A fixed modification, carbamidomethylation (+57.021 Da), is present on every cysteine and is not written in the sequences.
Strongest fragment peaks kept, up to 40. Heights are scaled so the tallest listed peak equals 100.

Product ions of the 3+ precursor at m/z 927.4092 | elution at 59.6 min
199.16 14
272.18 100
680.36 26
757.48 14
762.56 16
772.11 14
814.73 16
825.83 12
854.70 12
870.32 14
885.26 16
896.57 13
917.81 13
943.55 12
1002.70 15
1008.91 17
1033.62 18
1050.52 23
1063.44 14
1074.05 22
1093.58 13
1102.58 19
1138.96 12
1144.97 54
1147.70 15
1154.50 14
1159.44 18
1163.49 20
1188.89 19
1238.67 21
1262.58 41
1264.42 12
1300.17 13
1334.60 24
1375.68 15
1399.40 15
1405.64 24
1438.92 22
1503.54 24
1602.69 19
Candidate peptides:
1) AMFHGGDSDSTGVIAACCWGLAHGFR [90%]
Elemental formula: C119H174N36O36S3
Theoretical neutral mass: 2779.2054 Da
Mass error: +0.1 ppm
Intensity explained: 33%
Backbone bonds with an ion: 8 of 25
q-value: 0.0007
Protein's organism: Pogona vitticeps
Observed mass: 2779.206 Da
Order not fixed by the main ion series: A1-H4, G6-G12, A16-C18, G20-R26
Fragment matches:
b(5)^2	272.18
b(13)	1262.58
y(12)	1405.64
y(11)	1334.60
b(12)	1163.49
y(22)^2	1147.70
b(14)	1375.68
y(7)	757.48
y(8)	943.55

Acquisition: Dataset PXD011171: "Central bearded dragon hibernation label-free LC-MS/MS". Organism(s): Pogona vitticeps. Digestion of the proteins employed trypsin. Mass spectrometer used: Orbitrap Fusion Lumos. The fragment scans are low resolution (about ±0.5 m/z).